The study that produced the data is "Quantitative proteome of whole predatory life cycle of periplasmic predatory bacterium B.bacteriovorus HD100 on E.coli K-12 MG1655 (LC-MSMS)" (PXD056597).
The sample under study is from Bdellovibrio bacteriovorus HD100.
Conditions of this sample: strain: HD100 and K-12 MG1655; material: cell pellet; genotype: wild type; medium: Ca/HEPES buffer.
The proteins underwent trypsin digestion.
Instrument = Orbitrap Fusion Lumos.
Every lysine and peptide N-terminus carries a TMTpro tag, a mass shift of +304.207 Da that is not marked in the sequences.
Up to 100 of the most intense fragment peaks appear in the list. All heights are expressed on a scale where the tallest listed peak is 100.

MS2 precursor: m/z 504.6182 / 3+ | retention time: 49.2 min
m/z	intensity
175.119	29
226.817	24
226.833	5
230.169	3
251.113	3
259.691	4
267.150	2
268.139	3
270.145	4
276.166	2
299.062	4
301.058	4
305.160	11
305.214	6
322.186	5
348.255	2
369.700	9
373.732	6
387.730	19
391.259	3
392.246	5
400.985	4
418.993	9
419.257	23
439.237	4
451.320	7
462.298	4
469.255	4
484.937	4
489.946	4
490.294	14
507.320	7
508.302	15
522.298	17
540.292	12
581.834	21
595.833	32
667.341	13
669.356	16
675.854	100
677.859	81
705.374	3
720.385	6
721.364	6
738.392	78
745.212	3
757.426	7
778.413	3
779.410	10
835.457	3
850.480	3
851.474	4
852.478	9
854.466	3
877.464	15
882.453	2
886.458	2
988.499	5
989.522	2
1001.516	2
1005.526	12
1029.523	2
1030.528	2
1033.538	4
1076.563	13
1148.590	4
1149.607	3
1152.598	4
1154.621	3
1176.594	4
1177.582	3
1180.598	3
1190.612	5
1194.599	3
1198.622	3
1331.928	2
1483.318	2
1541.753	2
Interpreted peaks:
y6	738.392
b8++	595.833
y1	175.119
b1	419.257
b4++	387.730
b7++	522.298
y7-NH3	877.464
b2	490.294
y9-NH3	1076.563
y8-NH3	1005.526
y4	540.292
y2-NH3	305.160
y6++	369.700
b4-NH3	757.426
y6-H2O	720.385
tag ion	305.214
y6-NH3	721.364
y2	322.186
y3	469.255
y7-NH3++	439.237
internal-PTA	270.145
a2	462.298
a1	391.259
Proposed sequence: NAQRPTAFFR
Confidence: confident
Alternatives: none found
Molecular formula: C62[13C]7H107N19[15N]2O17 | Backbone bonds with an ion: 7 of 9 | Source protein: Probable potassium transport system protein Kup (kup, Q6MLL0) | Residues: 645-654 | Neutral mass: 1510.833 Da | Residues the ladder does not order: Q3-R4, P5-T6